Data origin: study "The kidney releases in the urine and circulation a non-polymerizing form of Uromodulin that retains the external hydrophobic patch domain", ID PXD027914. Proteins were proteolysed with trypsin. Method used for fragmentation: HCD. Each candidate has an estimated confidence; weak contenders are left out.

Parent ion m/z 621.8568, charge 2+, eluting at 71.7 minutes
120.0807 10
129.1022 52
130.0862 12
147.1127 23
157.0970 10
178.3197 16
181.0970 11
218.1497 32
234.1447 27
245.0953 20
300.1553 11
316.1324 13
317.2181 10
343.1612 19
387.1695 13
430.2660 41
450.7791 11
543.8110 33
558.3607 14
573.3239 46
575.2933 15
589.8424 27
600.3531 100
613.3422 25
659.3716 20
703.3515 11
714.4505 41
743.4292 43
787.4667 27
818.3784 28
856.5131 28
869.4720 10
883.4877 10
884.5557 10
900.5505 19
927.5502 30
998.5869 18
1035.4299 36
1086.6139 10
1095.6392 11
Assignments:
147.1127 y1
218.1497 y2
317.2181 y3
659.3716 y6
787.4667 y7
900.5505 y8
450.7791 y8^2+
1086.6139 y10
543.8110 y10^2+
157.0970 b1
343.1612 b3
130.0862 y1-NH3
129.1022 a1
613.3422 precursor-NH3^2+
300.1553 GEL internal
Candidate: (+43.01)-LGELKDQVVAK [0.90]
Chemical formula: C54H95N15O18
Calculated monoisotopic mass: 1241.6980 Da
Precursor mass error: +0.9 ppm
Backbone bonds with an ion: 7 of 10
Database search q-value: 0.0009
Neutral mass: 1241.699 Da